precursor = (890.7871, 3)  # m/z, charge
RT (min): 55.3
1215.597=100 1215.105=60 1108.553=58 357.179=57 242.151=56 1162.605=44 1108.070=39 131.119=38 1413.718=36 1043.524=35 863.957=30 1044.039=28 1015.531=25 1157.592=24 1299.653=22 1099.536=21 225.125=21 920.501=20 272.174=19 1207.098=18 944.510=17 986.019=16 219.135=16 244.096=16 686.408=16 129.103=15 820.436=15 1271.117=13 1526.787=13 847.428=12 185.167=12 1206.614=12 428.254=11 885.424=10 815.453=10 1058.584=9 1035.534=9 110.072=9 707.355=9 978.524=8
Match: LQDVEDMLSLINHFAEEGLMLPR
Match confidence: 0.99
Modified residues: none; Chemical formula: C117H188N30O37S2; Calculated monoisotopic mass: 2669.3193 Da; Precursor mass error: +7.5 ppm; Backbone bonds with an ion: 16 of 22; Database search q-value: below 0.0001; Protein's organism: Acididesulfobacillus acetoxydans; Stretches of unproven order: L1-Q2, A15-E16, G18-L21, P22-R23
Peak annotations:
  1215.597 y21²⁺ iso1
  1215.105 y21²⁺
  357.179 b3
  242.151 b2
  1162.605 y10
  1108.070 y19²⁺
  1413.718 y12
  1043.524 y18²⁺
  863.957 y15²⁺
  1015.531 y9
  1157.592 y20²⁺
  1299.653 y11
  1099.536 y19-NH3²⁺
  225.125 b2-NH3
  920.501 y16²⁺
  272.174 y2
  986.019 y17²⁺
  244.096 int(QD)
  686.408 y6
  820.436 y14²⁺
  1526.787 y13
  428.254 int(SLIN)
  815.453 y7
  110.072 immonium H
  707.355 y12²⁺

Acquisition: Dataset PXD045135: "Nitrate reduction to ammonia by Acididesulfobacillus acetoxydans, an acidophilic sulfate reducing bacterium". Species sampled: Acididesulfobacillus acetoxydans. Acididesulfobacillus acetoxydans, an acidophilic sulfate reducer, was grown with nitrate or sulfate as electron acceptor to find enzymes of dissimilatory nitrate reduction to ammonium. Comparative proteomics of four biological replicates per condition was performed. The sample: strain: DSM 29876; material: cells; medium: anoxic basal medium with glycerol and yeast extract; time: mid-exponential phase; treatment: nitrate as electron acceptor (20 mM nitrate). Proteins were cut into peptides with trypsin. Fragmentation: HCD; instrument: Orbitrap Exploris 480.